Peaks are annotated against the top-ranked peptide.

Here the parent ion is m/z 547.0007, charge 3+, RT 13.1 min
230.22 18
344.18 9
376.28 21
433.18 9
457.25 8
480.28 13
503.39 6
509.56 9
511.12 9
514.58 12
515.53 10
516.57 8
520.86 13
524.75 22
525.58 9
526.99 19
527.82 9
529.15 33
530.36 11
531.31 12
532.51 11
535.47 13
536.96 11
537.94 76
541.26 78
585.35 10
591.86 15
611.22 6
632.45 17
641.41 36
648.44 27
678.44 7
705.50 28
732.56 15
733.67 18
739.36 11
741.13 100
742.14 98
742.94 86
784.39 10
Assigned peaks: [(344.18, "b1"), (376.28, "y1"), (457.25, "b2"), (541.26, "precursor-H2O^3"), (585.35, "b3"), (591.86, "y8^2"), (632.45, "b9^2"), (648.44, "y9^2"), (739.36, "y4-NH3"), (784.39, "b5")]
Suggested sequence: [TMT6plex]-NLQAQVSHRK[TMT6plex]
ID confidence: 99%
Other candidates: n/a
Modifications: a TMT 6/10/11-plex tag on the N-terminus and a TMT 6/10/11-plex tag on K10
Elemental formula: C65[13C]8H125N21[15N]2O19
Mass error: +4.4 ppm
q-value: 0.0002
Order not shown by the fragments: A4-Q5, V6-R9

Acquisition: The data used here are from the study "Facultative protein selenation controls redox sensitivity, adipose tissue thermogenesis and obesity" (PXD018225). Sample organism: Mus musculus. Digestion of the proteins employed trypsin. Peptides were fragmented with CID and the spectra were recorded on LTQ Orbitrap Velos. Expect fragment mass errors of up to 0.5 m/z.